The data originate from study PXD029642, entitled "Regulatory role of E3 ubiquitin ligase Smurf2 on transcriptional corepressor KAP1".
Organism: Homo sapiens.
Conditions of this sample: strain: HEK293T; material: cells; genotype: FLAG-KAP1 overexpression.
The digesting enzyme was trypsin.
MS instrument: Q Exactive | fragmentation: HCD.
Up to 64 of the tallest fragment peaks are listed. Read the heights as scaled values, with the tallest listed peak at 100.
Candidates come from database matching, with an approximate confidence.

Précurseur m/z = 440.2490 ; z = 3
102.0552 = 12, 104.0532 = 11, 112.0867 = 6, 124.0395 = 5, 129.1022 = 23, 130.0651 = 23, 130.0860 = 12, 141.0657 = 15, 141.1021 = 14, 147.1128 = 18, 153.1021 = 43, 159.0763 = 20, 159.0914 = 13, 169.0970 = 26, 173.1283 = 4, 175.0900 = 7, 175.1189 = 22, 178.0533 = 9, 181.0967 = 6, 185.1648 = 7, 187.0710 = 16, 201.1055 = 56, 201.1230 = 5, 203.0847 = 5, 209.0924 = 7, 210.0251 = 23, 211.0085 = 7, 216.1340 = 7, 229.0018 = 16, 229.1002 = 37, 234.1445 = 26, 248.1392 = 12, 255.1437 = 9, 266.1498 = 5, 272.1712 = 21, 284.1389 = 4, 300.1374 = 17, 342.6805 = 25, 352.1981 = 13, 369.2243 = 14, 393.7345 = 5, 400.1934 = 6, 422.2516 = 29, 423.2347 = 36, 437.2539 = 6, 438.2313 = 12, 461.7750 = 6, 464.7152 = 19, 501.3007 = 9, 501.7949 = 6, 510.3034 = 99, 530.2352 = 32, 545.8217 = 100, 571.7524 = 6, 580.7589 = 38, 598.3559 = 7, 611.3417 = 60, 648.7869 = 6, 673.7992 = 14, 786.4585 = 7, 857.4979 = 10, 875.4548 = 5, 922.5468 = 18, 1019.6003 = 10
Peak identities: 147.11 is y1 +K | 234.14 is y2 +S | 501.30 is y5 +GPL | 598.36 is y6 +P | 922.55 is y9 +PRA | 461.78 is y9++ | 1019.60 is y10 +P | 510.30 is y10++ | 545.82 is y11++ +A | 611.34 is y12++ +M | 229.10 is b2 +PM | 300.14 is b3 +A | 875.45 is b9 | 438.23 is b9++ | 129.10 is y1-H2O | 130.09 is y1-NH3 | 216.13 is y2-H2O | 501.79 is y10-NH3++ | 201.11 is a2 | 141.10 is internal-AP-CO | 169.10 is internal-AP | 173.13 is internal-LS-CO | 175.09 is internal-MA-CO | 201.12 is internal-LS | 203.08 is internal-MA | 266.15 is internal-APP | 422.25 is internal-APPR | 104.05 is imm. M | 112.09 is imm. R-NH3
Sequence: PMAPPRAPGPLSK
How sure: firm
Other contenders: none
Elemental formula: C59H99N17O15S
Theoretical neutral mass: 1317.7227 Da
Mass error: +1.9 ppm
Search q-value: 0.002
Source protein: Transcription intermediary factor 1-beta (TRIM28, Q13263)
Order not fixed by the main ion series: P5-A7, P10-L11